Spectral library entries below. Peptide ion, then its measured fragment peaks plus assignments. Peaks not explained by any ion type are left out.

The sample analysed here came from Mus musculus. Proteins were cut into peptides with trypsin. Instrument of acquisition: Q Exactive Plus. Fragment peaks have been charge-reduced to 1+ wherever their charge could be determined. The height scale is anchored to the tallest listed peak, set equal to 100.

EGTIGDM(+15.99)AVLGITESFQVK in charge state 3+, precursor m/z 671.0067
143.118	26	internal-IG-CO
147.113	14	y1
171.113	11	internal-IG
203.102	18	internal-TE-CO
231.097	15	internal-TE
246.181	18	y2
270.108	15	b3-H2O
276.134	16	internal-FQ
320.090	32	internal-GDM(+15.99)
357.213	16	y3-NH3
363.168	20	internal-SFQ
374.239	17	y3
383.192	18	b4-H2O
391.127	27	internal-GDM(+15.99)A
521.309	26	y4
555.242	17	b6-H2O
573.250	13	b6
608.339	60	y5
702.274	33	b7-H2O
720.283	22	b7
737.381	48	y6
773.307	43	b8-H2O
791.321	25	b8
838.429	100	y7
872.379	20	b9-H2O
890.392	15	b9
951.512	16	y8
1008.534	74	y9
1121.618	41	y10
Match confidence: 0.99

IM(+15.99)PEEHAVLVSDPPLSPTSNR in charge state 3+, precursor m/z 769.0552
175.119	4	y1
183.149	3	internal-PL-CO
185.092	2	internal-SP
211.144	3	internal-PL
261.127	10	b2
356.144	2	internal-PEE
377.165	2	b6++
395.228	2	internal-PPLS
493.205	3	internal-PEEH
557.268	2	y5-NH3
564.242	10	internal-PEEHA
574.295	14	y5
661.327	17	y6
663.310	12	internal-PEEHAV
760.367	2	b7-CH4SO
774.413	9	y7
824.361	11	b7
859.428	2	b8-CH4SO
871.464	42	y8
923.429	13	b8
951.494	2	y9-NH3
968.516	100	y9
1036.514	8	b9
1135.585	4	b10
1170.575	2	y11
1273.638	3	b12-CH4SO
1337.632	4	b12
Match confidence: 0.99

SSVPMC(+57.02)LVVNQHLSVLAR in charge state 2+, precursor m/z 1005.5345
175.072	6	b2
175.119	11	y1
201.106	12	internal-PM-CO
229.100	12	internal-PM
246.156	8	y2
256.130	12	b3-H2O
359.241	12	y3
373.191	7	internal-C(+57.02)LV
389.132	44	internal-PMC(+57.02)
405.161	5	internal-MC(+57.02)L
458.309	6	y4
502.215	32	internal-PMC(+57.02)L
545.342	21	y5
601.285	26	internal-PMC(+57.02)LV
658.426	14	y6
700.353	8	internal-PMC(+57.02)LVV
795.484	25	y7
906.515	4	y8-NH3
923.545	19	y8
1020.553	6	y9-NH3
1037.587	62	y9
1136.655	81	y10
1235.724	50	y11
1348.809	25	y12
1491.807	4	y13-NH3
1508.834	35	y13
1639.882	16	y14
1718.911	7	y15-H2O
1736.931	100	y15
Match confidence: 0.99

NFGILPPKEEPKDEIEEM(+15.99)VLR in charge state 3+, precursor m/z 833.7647
175.119	5	y1
226.155	6	internal-PK
234.124	24	a2
245.093	5	b2-NH3
262.118	42	b2
302.113	4	b3-NH3
319.140	45	b3
323.207	7	internal-PPK
404.230	7	a4
415.195	3	b4-NH3
432.225	15	b4
581.295	13	internal-PPKEE
663.345	3	y5
728.388	3	y6-CH4SO
905.478	3	y7
970.514	3	y8-CH4SO
1085.541	6	y9-CH4SO
1149.547	5	y9
1374.689	9	y11
1793.928	13	y15-CH4SO
1857.919	21	y15
1890.982	79	y16-CH4SO
1954.978	100	y16
2004.068	7	y17-CH4SO
2068.060	23	y17
2174.169	14	y19-CH4SO
2238.166	16	y19
Match confidence: 0.99